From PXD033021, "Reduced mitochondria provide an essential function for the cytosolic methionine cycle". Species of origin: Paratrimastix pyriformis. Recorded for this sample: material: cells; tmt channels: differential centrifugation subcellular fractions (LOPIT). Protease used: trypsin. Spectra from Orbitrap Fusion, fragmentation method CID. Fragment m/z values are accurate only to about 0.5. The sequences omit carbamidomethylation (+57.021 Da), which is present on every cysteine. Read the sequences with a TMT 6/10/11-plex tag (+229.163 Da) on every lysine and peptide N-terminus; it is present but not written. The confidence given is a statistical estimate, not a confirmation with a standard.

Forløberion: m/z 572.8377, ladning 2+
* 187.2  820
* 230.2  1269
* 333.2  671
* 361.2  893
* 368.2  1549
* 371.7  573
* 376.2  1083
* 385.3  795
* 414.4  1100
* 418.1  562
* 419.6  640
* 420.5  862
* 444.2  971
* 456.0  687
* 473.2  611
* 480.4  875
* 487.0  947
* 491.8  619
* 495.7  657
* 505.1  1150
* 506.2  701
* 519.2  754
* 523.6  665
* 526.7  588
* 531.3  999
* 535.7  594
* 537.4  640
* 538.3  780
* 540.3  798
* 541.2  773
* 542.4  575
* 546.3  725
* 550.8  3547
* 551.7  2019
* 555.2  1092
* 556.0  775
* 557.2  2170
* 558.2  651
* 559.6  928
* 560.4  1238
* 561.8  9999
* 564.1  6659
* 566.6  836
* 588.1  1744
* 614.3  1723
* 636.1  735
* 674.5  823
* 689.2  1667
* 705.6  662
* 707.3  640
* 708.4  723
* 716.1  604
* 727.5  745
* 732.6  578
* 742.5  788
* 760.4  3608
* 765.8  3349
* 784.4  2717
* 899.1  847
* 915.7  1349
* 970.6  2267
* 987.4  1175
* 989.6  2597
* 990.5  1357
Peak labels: 385.3 y3, 557.2 y5, 614.3 y6, 727.5 y7, 784.4 y8, 361.2 b1, 418.1 b2, 531.3 b3, 689.2 b5, 760.4 b6, 970.6 b8, 368.2 y3-NH3, 540.3 y5-NH3, 333.2 a1, 564.1 precursor-H2O++, 558.2 y5 iso1
What it could be:
  MGLGTAPLR - secure, 99%
Modifications: only the fixed ones
Chemical formula: C47[13C]4H90N13[15N]O13S
Calculated mass: 1143.6637 Da
Precursor mass error: -2.5 ppm
Matched intensity: 33%
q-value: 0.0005
Organism: Paratrimastix pyriformis
Observed mass: 1143.661 Da